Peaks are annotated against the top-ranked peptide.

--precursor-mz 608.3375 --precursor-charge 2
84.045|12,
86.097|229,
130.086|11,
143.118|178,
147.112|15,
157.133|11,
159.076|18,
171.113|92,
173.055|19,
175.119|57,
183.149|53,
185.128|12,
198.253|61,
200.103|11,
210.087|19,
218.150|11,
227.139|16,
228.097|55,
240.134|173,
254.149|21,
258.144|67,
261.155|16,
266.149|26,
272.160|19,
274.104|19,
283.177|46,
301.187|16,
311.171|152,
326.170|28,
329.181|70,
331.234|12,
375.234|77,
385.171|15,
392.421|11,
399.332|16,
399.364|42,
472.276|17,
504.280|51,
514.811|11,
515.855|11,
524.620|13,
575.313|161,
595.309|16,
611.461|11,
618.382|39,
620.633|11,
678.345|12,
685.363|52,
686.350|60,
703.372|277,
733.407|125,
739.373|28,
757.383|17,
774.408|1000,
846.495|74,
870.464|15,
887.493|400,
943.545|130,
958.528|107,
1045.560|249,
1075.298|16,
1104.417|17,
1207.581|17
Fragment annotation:
774.408 y7
887.493 y8
703.372 y6
1045.560 y10
86.097 immonium L/I
143.118 a2
240.134 b3-H2O
575.313 y5
311.171 b4-H2O
958.528 y9
171.113 b2
375.234 y3
329.181 b4
258.144 b3
686.350 y6-NH3
175.119 y1
685.363 y6-H2O
504.280 y4
254.149 internal LSA-H2O
272.160 internal LSA
159.076 internal SA
757.383 y7-NH3
301.187 a4
870.464 y8-NH3
84.045 immonium E-H2O
185.128 internal AI
157.133 internal AI-CO
200.103 internal AQ
Proposed peptides:
- GLSAIAQAESLR - very high, 99%
Matched intensity: 78% | Bond coverage: 9 of 11 | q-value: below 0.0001 | Measured neutral mass: 1214.660 Da | Order not shown by the fragments: G1-L2, S10-L11
Likely also present: DGTPIDTSVLAK (2+, m/z 608.82): y1 147.112, b2 173.055, y2 218.150, b3 274.104, y3 331.234, y6 618.382, y7 733.407, y8 846.495, y9 943.545

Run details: The biological material was derived from Schistosoma mansoni. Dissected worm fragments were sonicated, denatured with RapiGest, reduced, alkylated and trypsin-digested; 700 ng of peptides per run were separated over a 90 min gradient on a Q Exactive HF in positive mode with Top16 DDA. Sample conditions: material: esophageal fragment of adult worm; time: adult, 45 days after mouse infection. Proteins were subjected to digestion with trypsin. The mass spectrometer was Q Exactive HF.